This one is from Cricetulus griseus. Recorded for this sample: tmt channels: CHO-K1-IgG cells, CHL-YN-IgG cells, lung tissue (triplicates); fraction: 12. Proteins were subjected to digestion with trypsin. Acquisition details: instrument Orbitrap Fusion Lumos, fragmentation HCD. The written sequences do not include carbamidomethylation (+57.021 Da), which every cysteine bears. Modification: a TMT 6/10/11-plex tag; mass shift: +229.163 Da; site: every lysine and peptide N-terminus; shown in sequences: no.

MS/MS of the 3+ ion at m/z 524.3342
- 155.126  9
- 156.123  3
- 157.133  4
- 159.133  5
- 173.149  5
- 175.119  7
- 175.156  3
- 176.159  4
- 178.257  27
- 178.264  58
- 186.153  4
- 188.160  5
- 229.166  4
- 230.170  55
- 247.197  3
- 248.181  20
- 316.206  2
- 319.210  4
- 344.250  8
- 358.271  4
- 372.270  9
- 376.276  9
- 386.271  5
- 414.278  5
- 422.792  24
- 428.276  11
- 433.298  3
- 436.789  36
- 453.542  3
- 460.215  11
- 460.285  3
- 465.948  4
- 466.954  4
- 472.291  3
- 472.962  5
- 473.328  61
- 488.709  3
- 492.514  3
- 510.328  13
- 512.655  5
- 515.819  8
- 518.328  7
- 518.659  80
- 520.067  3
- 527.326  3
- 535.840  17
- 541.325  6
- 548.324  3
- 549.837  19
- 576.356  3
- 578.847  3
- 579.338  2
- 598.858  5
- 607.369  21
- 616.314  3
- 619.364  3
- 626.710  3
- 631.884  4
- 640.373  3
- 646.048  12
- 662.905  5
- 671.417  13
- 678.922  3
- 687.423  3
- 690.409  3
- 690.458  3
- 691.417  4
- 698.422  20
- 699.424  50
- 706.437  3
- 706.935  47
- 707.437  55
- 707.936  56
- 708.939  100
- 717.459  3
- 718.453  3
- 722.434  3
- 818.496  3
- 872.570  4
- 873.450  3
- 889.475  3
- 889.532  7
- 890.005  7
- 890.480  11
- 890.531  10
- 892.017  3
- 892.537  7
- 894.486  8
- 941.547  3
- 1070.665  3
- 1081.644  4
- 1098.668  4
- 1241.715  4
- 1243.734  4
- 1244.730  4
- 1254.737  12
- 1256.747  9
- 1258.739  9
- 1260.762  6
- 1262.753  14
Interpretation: RKEPEPK
Confidence in the match: confident, 98%
Other candidates: -
Calculated mass: 1569.9811 Da
Precursor error: -0.2 ppm
Bond coverage: 5 of 6
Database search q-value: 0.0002
Precursor neutral mass: 1569.981 Da
Fragment matches: 230.170 -> tag ion, 372.270 -> b2++, 376.276 -> y1, 386.271 -> b1, 428.276 -> b3-NH3++, 436.789 -> b3++, 473.328 -> y2, 518.328 -> precursor-H2O+++, 518.659 -> precursor-NH3+++, 541.325 -> b5-NH3++, 549.837 -> b5++, 699.424 -> y4, 872.570 -> b3, 1070.665 -> a5, 1081.644 -> b5-NH3, 1098.668 -> b5